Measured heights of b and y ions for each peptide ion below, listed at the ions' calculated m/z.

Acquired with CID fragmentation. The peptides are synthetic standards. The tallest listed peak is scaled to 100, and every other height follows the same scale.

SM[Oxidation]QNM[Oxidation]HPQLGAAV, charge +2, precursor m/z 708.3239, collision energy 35
317.1819|2 <y4>
363.1333|1 <b3>
430.2660|4 <y5>
470.2395|2 <y9^2>
477.1762|2 <b4>
493.6946|3 <b8^2>
527.2609|2 <y10^2>
550.2366|11 <b9^2>
558.3246|2 <y6>
578.7473|6 <b10^2>
591.2902|11 <y11^2>
614.2659|75 <b11^2>
624.2116|3 <b5>
649.7844|100 <b12^2>
655.3774|11 <y7>
664.8079|2 <y12^2>
761.2705|10 <b6>
792.4363|4 <y8>
939.4717|2 <y9>
986.3818|10 <b8>
1053.5146|4 <y10>
1099.4659|14 <b9>
1156.4874|3 <b10>
1227.5245|2 <b11>

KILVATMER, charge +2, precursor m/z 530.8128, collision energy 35
175.1190|6 <y1>
242.1863|7 <b2>
304.1616|2 <y2>
353.6812|2 <y6^2>
355.2704|7 <b3>
410.2233|2 <y7^2>
435.2020|5 <y3>
454.3388|13 <b4>
466.7653|7 <y8^2>
525.3759|4 <b5>
536.2497|7 <y4>
607.2868|41 <y5>
626.4236|3 <b6>
706.3552|42 <y6>
819.4393|100 <y7>
886.5067|6 <b8>
932.5234|70 <y8>

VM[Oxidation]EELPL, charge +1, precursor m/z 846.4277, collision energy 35
376.1537|4 <b3>
471.2813|4 <y4>
505.1963|8 <b4>
600.3239|20 <y5>
618.2803|100 <b5>
715.3331|5 <b6>

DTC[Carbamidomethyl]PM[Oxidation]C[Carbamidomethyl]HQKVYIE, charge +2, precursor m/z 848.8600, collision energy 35
261.1445|2 <y2>
377.1125|5 <b3>
424.2078|5 <y3>
474.1653|2 <b4>
523.2762|2 <y4>
538.7633|2 <y8^2>
587.7255|23 <b9^2>
612.2810|2 <y9^2>
621.2007|3 <b5>
637.2598|23 <b10^2>
651.3712|6 <y5>
660.8074|19 <y10^2>
718.7914|63 <b11^2>
740.8227|7 <y11^2>
775.3334|100 <b12^2>
779.4298|4 <y6>
781.2314|4 <b6>
791.3466|23 <y12^2>
916.4887|3 <y7>
918.2903|5 <b7>
1046.3489|8 <b8>
1076.5193|4 <y8>
1174.4438|19 <b9>
1273.5122|11 <b10>
1320.6075|9 <y10>
1436.5756|4 <b11>